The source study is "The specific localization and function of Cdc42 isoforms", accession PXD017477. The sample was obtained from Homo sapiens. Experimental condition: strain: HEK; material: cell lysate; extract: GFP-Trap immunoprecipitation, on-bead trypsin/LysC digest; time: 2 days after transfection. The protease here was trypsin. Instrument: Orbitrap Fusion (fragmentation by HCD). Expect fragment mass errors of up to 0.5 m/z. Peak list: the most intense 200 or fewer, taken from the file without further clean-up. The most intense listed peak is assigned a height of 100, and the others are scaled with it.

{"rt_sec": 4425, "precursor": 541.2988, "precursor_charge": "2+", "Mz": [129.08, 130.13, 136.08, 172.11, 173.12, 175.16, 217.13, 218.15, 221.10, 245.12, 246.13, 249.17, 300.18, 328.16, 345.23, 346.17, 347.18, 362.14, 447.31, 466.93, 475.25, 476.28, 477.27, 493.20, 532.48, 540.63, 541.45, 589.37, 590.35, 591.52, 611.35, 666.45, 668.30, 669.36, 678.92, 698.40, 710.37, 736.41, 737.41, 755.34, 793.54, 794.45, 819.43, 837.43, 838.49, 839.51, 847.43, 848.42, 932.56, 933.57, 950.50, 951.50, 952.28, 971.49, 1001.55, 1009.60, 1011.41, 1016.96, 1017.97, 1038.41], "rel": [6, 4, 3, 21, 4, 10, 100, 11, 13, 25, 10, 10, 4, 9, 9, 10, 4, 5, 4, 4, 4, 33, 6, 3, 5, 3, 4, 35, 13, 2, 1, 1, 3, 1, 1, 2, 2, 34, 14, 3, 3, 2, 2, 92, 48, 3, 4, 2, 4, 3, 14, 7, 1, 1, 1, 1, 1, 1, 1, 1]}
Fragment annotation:
mz,ion
175.16,y1
246.13,y2
345.23,y3
476.28,y4
589.37,y5
736.41,y6
837.43,y7
950.50,y8
245.12,b2
346.17,b3
493.20,b4
737.41,b6
932.56,y8-H2O
475.25,b4-H2O
217.13,a2
328.16,b3-H2O or y3-NH3
532.48,p-H2O(2+)
477.27,y4 M+1
590.35,y5 M+1
838.49,y7 M+1
951.50,y8 M+1
Peptide matches:
1. MLTFIMVAR 99%
Modifications: none
Molecular formula: C49H84N12O11S2
Precursor mass error: +0.6 ppm
Explained intensity: 78%
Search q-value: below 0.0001
Protein: Cullin-associated NEDD8-dissociated protein 2 (CAND2, O75155)
Organism: Homo sapiens